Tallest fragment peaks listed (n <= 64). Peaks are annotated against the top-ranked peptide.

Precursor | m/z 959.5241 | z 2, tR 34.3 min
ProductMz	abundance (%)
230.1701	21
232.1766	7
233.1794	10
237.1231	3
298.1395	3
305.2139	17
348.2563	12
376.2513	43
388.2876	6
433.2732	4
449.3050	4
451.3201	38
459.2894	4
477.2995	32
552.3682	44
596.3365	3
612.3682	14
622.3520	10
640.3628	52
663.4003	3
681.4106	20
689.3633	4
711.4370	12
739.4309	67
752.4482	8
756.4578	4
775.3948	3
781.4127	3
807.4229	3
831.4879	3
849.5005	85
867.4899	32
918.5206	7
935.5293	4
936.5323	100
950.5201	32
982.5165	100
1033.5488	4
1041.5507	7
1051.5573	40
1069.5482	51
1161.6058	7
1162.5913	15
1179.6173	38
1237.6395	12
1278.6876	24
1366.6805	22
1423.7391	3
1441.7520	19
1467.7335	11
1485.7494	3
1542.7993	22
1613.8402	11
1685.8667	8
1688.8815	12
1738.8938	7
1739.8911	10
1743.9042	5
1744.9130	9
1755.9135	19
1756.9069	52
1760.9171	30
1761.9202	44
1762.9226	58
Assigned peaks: 451.3201 = y(1) +K(tmtpro), 552.3682 = y(2) +T, 681.4106 = y(3) +E, 752.4482 = y(4) +A, 849.5005 = y(5) +P, 936.5323 = y(6) +S, 1051.5573 = y(7) +D, 1179.6173 = y(8) +Q, 1278.6876 = y(9) +V, 1441.7520 = y(10) +Y, 1542.7993 = y(11) +T, 376.2513 = b(1) +(tmtpro)-A, 477.2995 = b(2) +T, 640.3628 = b(3) +Y, 739.4309 = b(4) +V, 867.4899 = b(5) +Q, 982.5165 = b(6) +D, 1069.5482 = b(7) +S, 1237.6395 = b(9) +PA, 1366.6805 = b(10) +E, 1467.7335 = b(11) +T, 663.4003 = y(3)-18, 831.4879 = y(5)-18, 918.5206 = y(6)-18, 1033.5488 = y(7)-18, 1161.6058 = y(8)-18, 1162.5913 = y(8)-17, 1423.7391 = y(10)-18, 459.2894 = b(2)-18, 622.3520 = b(3)-18, 348.2563 = a(1), 449.3050 = a(2), 612.3682 = a(3), 711.4370 = a(4), 1041.5507 = a(7), 950.5201 = p-18^2, 298.1395 = internal PAE, 305.2139 = tag ion
Possible identities:
1. (tmtpro)-ATYVQDSPAETK(tmtpro), secure, 99%
Calculated monoisotopic mass: 1917.0341 Da
Intensity explained: 75%
Bonds covered: 11 of 11
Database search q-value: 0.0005
Protein: Gamma-aminobutyric acid receptor subunit alpha-3 (Gabra3, P26049)
Precursor neutral mass: 1917.034 Da

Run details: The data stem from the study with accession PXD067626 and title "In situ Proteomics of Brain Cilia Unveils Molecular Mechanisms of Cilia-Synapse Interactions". Sample source (organism): Mus musculus. Experimental condition: extract: streptavidin-enriched biotinylated proteins; fraction: fraction 4. Proteins were digested with trypsin. Fragmentation was carried out by HCD.